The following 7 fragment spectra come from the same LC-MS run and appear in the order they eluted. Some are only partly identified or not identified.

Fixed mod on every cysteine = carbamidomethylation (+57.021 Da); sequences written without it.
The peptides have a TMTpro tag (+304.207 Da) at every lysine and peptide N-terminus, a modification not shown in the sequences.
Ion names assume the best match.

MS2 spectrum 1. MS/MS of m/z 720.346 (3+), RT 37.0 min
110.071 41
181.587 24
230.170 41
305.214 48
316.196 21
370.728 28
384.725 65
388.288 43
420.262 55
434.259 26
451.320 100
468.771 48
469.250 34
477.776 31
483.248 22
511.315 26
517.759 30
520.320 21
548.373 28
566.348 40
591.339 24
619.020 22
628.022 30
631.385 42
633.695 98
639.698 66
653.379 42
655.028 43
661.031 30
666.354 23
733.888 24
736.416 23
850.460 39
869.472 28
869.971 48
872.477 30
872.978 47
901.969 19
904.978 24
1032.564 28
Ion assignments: y1 (451.320); y2 (566.348); y3 (653.379); b5(2+) (483.248); y4-CH4SO (736.416); y5-CH4SO (850.460); b3-H3PO4 (631.385); b3-H3PO4(2+) (316.196); b4-H3PO4(2+) (384.725); b5-H3PO4(2+) (434.259); b6-H3PO4(2+) (517.759); immonium H (110.071); whole tag (305.214)
ID: RTS(ph)HVS(ph)INM(ox)SDK
Est. probability: 50%
Not ruled out: RTS(ph)HVSINM(ox)S(ph)DK [30%]; RT(ph)SHVS(ph)INM(ox)SDK [10%]; RT(ph)SHVSINM(ox)S(ph)DK [10%]
These differ only in where the modification sits.

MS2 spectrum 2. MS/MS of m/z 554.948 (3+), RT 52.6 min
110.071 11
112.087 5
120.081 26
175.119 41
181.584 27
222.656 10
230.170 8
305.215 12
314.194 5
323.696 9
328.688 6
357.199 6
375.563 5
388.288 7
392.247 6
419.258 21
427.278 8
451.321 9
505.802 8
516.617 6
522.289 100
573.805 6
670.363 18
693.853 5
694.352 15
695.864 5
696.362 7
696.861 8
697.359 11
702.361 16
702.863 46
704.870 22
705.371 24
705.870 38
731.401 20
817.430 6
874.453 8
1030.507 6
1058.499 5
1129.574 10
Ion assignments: y1 (175.119); y3(2+) (222.656); b1 (419.258); y2-NH3 (314.194); y3-NH3 (427.278); y5-NH3 (670.363); y6-NH3 (817.430); y7-NH3 (874.453); y10-H3PO4(2+) (573.805); b5-H3PO4 (731.401); b10-H3PO4(2+) (695.864); parent-H3PO4(3+) (522.289); immonium R-NH3 (112.087); immonium F (120.081); whole tag (305.215); b10-H3PO4(2+) isotope (696.362); b10-H3PO4(2+) 2nd isotope (696.861); b10-H3PO4(2+) 3rd isotope (697.359)
ID: NVS(ph)SGFNEIRR
Est. probability: 50%
Not ruled out: NVSS(ph)GFNEIRR [40%]
These differ only in where the modification sits.

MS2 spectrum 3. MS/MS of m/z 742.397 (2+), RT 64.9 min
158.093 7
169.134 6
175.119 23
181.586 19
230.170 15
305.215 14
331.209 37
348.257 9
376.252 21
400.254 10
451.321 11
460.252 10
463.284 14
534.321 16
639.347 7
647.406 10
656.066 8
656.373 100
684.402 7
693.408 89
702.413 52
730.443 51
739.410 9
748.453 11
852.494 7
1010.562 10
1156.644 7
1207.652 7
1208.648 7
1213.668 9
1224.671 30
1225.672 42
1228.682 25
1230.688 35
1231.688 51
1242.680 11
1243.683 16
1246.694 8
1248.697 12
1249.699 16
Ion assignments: y1 (175.119); y3 (331.209); y4 (460.252); y6 (656.373); b1 (376.252); b2 (463.284); b3 (534.321); b4 (647.406); y1-NH3 (158.093); y6-NH3 (639.347); y7-H3PO4 (739.410); y8-H3PO4 (852.494); y10-H3PO4 (1010.562); b5-H3PO4 (730.443); a1 (348.257); parent-H3PO4(2+) (693.408); whole tag (305.215)
ID: ASALT(ph)PVEGVR
Est. probability: 99%
Calculated mass: 1482.7768 Da | Bond coverage: 8 of 10 | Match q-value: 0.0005 | Order taken from the database: P6-V7, G9-V10

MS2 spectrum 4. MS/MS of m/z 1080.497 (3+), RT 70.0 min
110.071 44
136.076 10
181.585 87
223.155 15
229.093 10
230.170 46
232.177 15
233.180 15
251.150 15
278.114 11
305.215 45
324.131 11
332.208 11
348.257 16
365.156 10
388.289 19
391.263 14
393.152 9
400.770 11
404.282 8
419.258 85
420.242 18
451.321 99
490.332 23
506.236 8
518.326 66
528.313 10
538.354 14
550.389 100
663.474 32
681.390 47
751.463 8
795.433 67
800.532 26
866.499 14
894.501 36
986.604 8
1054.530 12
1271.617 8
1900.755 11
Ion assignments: y1 (451.321); y2 (550.389); y3 (663.474); y4 (800.532); y4(2+) (400.770); y6 (986.604); b1 (419.258); b2 (518.326); b3 (681.390); b4 (795.433); b5 (894.501); b6 (1054.530); y7-H3PO4(2+) (528.313); a1 (391.263); a2 (490.332); internal HI-CO (223.155); internal NN (229.093); internal HI (251.150); internal YN (278.114); internal GEH (324.131); immonium H (110.071); immonium Y (136.076); whole tag (305.215)
ID: NVYNVCSENNMNDNNS(ph)GEHIVK
Est. probability: 75%
Not ruled out: NVYNVCS(ph)ENNMNDNNSGEHIVK [25%]
These differ only in where the modification sits.

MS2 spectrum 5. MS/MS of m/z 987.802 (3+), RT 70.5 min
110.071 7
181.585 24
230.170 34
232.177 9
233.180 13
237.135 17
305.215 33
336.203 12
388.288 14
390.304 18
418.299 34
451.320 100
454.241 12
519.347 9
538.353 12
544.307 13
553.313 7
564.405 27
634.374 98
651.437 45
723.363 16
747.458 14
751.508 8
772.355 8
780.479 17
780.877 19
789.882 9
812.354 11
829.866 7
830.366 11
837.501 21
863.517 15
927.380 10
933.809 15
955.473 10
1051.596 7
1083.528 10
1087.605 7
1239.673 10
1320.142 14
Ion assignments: y1 (451.320); y2 (564.405); y3 (651.437); y4 (780.479); b1 (418.299); b2 (519.347); b3 (634.374); b4 (747.458); b10(2+) (772.355); b11(2+) (829.866); y5-CH4SO (863.517); y7-CH4SO (1051.596); y9-CH4SO (1239.673); b7-H3PO4 (1087.605); b7-H3PO4(2+) (544.307); b10-H3PO4(2+) (723.363); b11-H3PO4(2+) (780.877); a1 (390.304); whole tag (305.215); b11(2+) isotope (830.366)
ID: ITDIRS(ph)DNEDDSTSTM(ox)ESIK
Est. probability: 99%
Calculated mass: 2960.3819 Da | Bond coverage: 10 of 19 | Order taken from the database: R5-D10, S12-M16

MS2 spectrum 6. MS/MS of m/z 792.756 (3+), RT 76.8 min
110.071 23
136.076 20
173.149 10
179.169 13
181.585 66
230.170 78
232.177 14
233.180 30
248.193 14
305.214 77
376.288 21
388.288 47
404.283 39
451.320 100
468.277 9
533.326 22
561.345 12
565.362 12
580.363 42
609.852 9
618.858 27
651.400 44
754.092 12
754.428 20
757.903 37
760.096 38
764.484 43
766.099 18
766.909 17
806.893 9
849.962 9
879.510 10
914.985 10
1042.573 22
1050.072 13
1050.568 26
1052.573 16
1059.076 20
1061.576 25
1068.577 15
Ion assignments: y1 (451.320); y2 (580.363); y3 (651.400); y4 (764.484); y5 (879.510); y6 (1042.573); b1 (404.283); b2 (533.326); b8(2+) (806.893); b5-H3PO4(2+) (561.345); b6-H3PO4(2+) (618.858); b8-H3PO4(2+) (757.903); b10-H3PO4(2+) (849.962); a1 (376.288); parent-H3PO4(3+) (760.096); immonium Y (136.076); whole tag (305.214)
ID: VEKSS(ph)DYDLAEK
Est. probability: 50%
Not ruled out: VEKS(ph)SDYDLAEK [50%]
These differ only in where the modification sits.

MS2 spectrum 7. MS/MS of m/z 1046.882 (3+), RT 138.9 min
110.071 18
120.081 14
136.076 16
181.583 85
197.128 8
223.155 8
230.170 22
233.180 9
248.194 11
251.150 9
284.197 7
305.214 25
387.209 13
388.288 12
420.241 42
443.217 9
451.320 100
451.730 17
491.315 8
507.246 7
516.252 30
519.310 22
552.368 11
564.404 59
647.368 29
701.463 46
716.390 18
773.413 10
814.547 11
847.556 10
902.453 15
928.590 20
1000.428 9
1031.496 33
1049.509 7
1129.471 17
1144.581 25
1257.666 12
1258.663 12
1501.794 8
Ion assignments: y1 (451.320); y2 (564.404); y3 (701.463); y4 (814.547); y5 (928.590); b1 (420.241); b2 (519.310); b3 (647.368); b6 (1000.428); b7 (1129.471); b4-H3PO4 (716.390); b5-H3PO4 (773.413); b6-H3PO4 (902.453); b7-H3PO4 (1031.496); b8-H3PO4 (1144.581); b9-H3PO4 (1257.666); a2 (491.315); internal LH-CO (223.155); internal LH (251.150); internal IIG (284.197); immonium H (110.071); whole tag (305.214); b9-H3PO4 isotope (1258.663)
ID: DVQS(ph)GEEIIGLIDDDNINLHLK
Est. probability: 99%
Calculated mass: 3137.6143 Da | Bond coverage: 10 of 21 | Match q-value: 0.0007 | Order taken from the database: S4-E6, I8-I17

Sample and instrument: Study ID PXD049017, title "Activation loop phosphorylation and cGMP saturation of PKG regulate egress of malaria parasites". Sample organism: Plasmodium falciparum 3D7. Recorded for this sample: strain: 3D7; material: schizonts; treatment: compound 2 for 2 h then washout for 15 min; extract: phosphopeptides (SMOAC TiO2 and Fe-NTA), high pH reversed-phase fraction; tmt mix: PKG-GFP control, pkg T695A and pkg T695E lines (rapamycin treated), 3 biological x 2 technical replicates; fraction: 4. Digestion was done with trypsin. Instrument used: Orbitrap Eclipse. Fragmentation used: HCD.